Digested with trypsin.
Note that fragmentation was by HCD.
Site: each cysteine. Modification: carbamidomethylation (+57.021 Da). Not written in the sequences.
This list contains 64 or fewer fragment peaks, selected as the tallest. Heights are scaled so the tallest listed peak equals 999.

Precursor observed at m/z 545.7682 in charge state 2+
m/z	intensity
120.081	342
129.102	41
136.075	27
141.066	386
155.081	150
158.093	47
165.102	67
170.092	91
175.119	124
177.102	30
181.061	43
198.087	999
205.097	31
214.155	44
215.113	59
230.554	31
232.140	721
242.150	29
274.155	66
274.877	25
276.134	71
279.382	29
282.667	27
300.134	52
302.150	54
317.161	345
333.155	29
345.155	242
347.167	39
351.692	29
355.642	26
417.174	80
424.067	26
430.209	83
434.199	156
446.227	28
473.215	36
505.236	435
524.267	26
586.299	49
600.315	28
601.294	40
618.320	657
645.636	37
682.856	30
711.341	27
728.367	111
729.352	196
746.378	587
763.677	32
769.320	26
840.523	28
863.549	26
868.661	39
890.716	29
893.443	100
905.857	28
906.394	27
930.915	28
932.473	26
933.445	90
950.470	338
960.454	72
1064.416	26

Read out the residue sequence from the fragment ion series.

The neutral mass calculated from the precursor m/z 545.7682 and charge 2+ is 1089.522 Da.

Reading the y ions from the C-terminus, with water plus a proton (19.018) as the start:
y1 175.119: +156.101 = R
y2 232.140: +57.021 = G
y3 347.167: +115.027 = D
y4 434.199: +87.032 = S
y5 505.236: +71.037 = A
y6 618.320: +113.084 = L/I
y7 746.378: +128.058 = Q
y8 893.443: +147.065 = F
y9 950.470: +57.027 = G
Final y -> MH+: 140.06 = P with the terminal +43.01

Reading from the N-terminal end, the b series starts at a proton (1.007):
b1 141.066: +140.059 = P with the terminal +43.01
b2 198.087: +57.021 = G
b3 345.155: +147.068 = F
b4 473.215: +128.060 = Q
b5 586.299: +113.084 = L/I

matched_peptide = (carb)-PGFQLASDGR; calculated_mass = 1089.520 Da. Caveat: nothing in these steps tells L from I.

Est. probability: 99%
Ions assigned: 175.119 (y1), 232.140 (y2), 347.167 (y3), 434.199 (y4), 505.236 (y5), 618.320 (y6), 746.378 (y7), 893.443 (y8), 950.470 (y9), 141.066 (b1), 198.087 (b2), 345.155 (b3), 473.215 (b4), 586.299 (b5), 158.093 (y1-NH3), 215.113 (y2-NH3), 417.174 (y4-NH3), 600.315 (y6-H2O), 601.294 (y6-NH3), 728.367 (y7-H2O), 729.352 (y7-NH3), 933.445 (y9-NH3), 170.092 (a2), 317.161 (a3), 177.102 (int(GF-CO)), 205.097 (int(GF)), 214.155 (int(QL-CO)), 242.150 (int(QL)), 276.134 (int(FQ)), 333.155 (int(GFQ)), 120.081 (imm. F)